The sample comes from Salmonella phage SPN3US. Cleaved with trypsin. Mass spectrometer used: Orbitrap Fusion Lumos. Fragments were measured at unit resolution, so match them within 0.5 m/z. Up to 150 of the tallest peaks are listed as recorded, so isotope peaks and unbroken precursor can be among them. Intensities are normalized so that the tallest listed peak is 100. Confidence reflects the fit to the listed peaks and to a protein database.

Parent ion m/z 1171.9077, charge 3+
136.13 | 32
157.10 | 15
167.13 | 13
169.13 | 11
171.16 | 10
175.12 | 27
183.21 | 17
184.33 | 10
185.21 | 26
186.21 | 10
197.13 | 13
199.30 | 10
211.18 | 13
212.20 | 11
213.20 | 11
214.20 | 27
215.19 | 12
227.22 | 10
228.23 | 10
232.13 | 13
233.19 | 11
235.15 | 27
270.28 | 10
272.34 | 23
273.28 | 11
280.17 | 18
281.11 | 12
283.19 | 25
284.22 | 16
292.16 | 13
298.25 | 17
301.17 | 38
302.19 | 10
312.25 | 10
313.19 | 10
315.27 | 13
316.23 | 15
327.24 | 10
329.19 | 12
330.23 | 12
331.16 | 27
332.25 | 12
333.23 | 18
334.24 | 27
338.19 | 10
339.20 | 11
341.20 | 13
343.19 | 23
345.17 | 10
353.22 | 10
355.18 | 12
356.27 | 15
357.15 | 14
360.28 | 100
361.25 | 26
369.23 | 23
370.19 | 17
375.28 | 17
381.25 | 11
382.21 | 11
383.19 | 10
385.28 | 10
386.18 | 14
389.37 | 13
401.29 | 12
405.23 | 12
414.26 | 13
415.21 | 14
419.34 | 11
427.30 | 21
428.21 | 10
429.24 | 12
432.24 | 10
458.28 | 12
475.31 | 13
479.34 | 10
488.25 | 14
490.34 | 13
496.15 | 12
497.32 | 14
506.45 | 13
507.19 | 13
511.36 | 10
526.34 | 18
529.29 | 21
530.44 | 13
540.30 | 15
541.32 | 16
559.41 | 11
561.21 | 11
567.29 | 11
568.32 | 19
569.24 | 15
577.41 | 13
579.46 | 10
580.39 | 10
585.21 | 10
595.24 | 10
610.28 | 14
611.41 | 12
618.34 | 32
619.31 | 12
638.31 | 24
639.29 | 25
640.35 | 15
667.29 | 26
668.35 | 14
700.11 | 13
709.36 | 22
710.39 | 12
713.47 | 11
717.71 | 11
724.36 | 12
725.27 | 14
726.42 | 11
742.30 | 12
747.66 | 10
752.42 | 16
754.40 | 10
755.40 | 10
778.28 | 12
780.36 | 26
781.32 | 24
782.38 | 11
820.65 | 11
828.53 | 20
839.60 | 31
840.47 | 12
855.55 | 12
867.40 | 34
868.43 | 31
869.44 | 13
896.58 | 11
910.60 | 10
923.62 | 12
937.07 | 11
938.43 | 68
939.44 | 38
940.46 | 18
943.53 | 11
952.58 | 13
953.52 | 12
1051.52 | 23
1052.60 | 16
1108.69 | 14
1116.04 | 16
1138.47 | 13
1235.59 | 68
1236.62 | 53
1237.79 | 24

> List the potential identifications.
  VNSMYQTALPHVYAVGDVIGYPSLASAAYDQGR, 99%

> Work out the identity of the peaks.
175.12 = y1 | 232.13 = y2 | 360.28 = y3 | 475.31 = y4 | 638.31 = y5 | 709.36 = y6 | 780.36 = y7 | 867.40 = y8 | 938.43 = y9 | 1051.52 = y10 | 1138.47 = y11 | 1235.59 = y12 | 618.34 = y12²⁺ | 301.17 = b3 | 432.24 = b4 | 595.24 = b5 | 157.10 = y1-H2O | 343.19 = y3-NH3 | 197.13 = b2-NH3 | 283.19 = b3-H2O | 415.21 = b4-NH3 | 214.20 = b2 or y2-H2O | 136.13 = imm(Y) | 361.25 = y3 iso1 | 710.39 = y6 iso1 | 939.44 = y9 iso1 | 1052.60 = y10 iso1 | 1236.62 = y12 iso1